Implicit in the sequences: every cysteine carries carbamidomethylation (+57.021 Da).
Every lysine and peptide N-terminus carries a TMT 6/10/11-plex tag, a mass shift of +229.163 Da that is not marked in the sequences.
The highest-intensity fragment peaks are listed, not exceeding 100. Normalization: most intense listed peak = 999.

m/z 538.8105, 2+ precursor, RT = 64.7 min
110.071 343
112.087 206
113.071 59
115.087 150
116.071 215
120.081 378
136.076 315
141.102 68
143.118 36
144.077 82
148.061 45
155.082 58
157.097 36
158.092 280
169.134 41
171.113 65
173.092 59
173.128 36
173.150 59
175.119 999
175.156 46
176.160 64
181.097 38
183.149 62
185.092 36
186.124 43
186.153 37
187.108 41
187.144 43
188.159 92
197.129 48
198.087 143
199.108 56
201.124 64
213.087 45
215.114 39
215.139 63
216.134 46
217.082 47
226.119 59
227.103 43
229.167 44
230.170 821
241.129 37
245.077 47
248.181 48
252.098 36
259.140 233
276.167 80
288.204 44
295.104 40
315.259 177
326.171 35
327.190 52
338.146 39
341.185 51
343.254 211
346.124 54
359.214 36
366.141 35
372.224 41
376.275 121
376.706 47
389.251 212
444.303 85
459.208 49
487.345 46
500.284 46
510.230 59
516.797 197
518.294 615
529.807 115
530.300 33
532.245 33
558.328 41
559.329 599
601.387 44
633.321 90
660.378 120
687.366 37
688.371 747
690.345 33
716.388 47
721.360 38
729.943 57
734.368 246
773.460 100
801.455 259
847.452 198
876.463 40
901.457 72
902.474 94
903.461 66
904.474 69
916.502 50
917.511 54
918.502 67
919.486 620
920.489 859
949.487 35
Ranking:
1) LTN[Deamidated]ELTR (near certain, 99%)
Elemental formula: C43[13C]4H82N11[15N]O16 | Precursor mass error: -1.1 ppm | Share of listed intensity explained: 49% | Bond coverage: 6 of 6 | Observed mass: 1075.606 Da | Order taken from the database: none
What each peak is: 175.12: y1+, 230.17: intact tag, 688.37: b4+, 518.29: y4+, 559.33: b3+, 158.09: y1-NH3+, 801.46: b5+, 734.37: y6+, 259.14: y2-NH3+, 389.25: y3+, 343.25: b1+, 112.09: imm(R-NH3), 315.26: a1+, 660.38: a4+, 529.81: prec-H2O++, 773.46: a5+, 633.32: y5+, 444.30: b2+, 276.17: y2+, 346.12: internal TN[Deamidated]E, 459.21: internal TN[Deamidated]EL, 500.28: y4-H2O+, 372.22: y3-NH3+, 530.30: prec-NH3++

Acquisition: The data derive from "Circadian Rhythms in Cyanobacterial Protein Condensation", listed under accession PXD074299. Material from Synechococcus elongatus PCC 7942 = FACHB-805 was analysed. The enzyme used for digestion was trypsin. Acquisition details: instrument Orbitrap Fusion Lumos, fragmentation HCD.